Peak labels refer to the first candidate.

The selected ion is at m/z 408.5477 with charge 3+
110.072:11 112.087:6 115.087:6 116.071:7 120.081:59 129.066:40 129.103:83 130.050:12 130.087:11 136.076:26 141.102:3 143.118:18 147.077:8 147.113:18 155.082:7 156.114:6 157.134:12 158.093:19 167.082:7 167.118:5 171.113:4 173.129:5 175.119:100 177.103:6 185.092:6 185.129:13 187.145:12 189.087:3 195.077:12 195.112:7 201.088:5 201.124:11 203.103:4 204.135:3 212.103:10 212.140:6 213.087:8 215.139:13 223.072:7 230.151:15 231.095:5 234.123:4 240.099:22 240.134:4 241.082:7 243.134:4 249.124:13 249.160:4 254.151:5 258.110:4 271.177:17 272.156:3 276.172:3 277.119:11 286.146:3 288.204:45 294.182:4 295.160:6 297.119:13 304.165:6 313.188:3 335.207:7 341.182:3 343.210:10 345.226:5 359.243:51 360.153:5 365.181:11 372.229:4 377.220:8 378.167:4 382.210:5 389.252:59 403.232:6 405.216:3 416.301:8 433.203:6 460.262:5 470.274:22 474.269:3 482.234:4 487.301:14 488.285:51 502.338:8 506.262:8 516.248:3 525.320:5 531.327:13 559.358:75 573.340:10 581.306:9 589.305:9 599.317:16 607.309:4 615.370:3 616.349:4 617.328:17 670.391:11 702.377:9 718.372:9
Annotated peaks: [(175.119, "y1 +R"), (288.204, "y2 +L"), (359.243, "y3 +A"), (488.285, "y4 +Q[Deamidated]"), (617.328, "y5 +E"), (718.372, "y6 +T"), (230.151, "b2 +TK"), (377.220, "b3 +F"), (506.262, "b4 +E"), (607.309, "b5 +T"), (433.203, "b7^2 +EQ[Deamidated]"), (158.093, "y1-NH3"), (271.177, "y2-NH3"), (470.274, "y4-H2O"), (599.317, "y5-H2O"), (212.140, "b2-H2O"), (589.305, "b5-H2O"), (378.167, "int(FET)"), (405.216, "int(KFE)"), (112.087, "immonium R-NH3"), (120.081, "immonium F")]
Best match: TKFETEQ[Deamidated]ALR
Probability correct: 95%
Modified residues: deamidation on Q7; Monoisotopic mass: 1222.6194 Da; Precursor error: +1.6 ppm; Intensity explained: 37%; Bond coverage: 8 of 9; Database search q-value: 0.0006; Observed mass: 1222.621 Da; Order not shown by the fragments: T1-K2

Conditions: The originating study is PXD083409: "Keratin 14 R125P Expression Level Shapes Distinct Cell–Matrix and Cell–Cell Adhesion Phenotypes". Sample source (organism): Homo sapiens. Recorded for this sample: material: integrin adhesion complexes from keratinocytes; time: 72 h culture; extract: DTBP-crosslinked integrin adhesion complex isolation, in-gel trypsin digestion. Peptides were produced with trypsin as the protease. Instrument used: Q Exactive HF.